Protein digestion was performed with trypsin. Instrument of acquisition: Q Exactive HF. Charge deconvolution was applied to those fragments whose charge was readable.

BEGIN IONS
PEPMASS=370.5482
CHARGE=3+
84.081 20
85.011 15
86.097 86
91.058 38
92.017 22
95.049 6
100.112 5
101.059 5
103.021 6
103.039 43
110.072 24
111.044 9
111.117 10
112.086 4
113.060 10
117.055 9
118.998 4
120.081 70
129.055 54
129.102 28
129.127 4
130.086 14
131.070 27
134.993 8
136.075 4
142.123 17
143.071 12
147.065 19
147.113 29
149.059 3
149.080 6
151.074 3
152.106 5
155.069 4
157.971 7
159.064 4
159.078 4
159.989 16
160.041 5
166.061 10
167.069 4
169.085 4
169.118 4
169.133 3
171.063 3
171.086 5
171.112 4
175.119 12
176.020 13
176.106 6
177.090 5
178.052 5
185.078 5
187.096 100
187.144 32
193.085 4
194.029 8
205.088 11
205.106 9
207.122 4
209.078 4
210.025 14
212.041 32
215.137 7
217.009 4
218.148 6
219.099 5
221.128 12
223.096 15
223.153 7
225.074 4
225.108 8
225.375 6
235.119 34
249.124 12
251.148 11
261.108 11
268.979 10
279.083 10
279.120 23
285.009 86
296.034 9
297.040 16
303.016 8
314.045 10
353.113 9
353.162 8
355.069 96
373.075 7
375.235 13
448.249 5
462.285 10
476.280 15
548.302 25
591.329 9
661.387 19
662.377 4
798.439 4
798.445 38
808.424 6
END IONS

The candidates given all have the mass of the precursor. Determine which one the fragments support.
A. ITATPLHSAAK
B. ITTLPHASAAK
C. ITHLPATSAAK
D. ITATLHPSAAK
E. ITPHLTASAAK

Result: E, ITPHLTASAAK. Matched b and y ions: 4 for A, 4 for B, 5 for C, 4 for D and 7 for E.

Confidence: near certain, 99%
Peak labels: imm K-NH3 = 84.081, imm L/I = 86.097, imm H = 110.072, y1-H2O = 129.102, y1-NH3 = 130.086, y1 = 147.113, a2 = 187.144, b2 = 215.137, y2 = 218.148, y9++ = 448.249, y6 = 548.302, y7 = 661.387, y8 = 798.445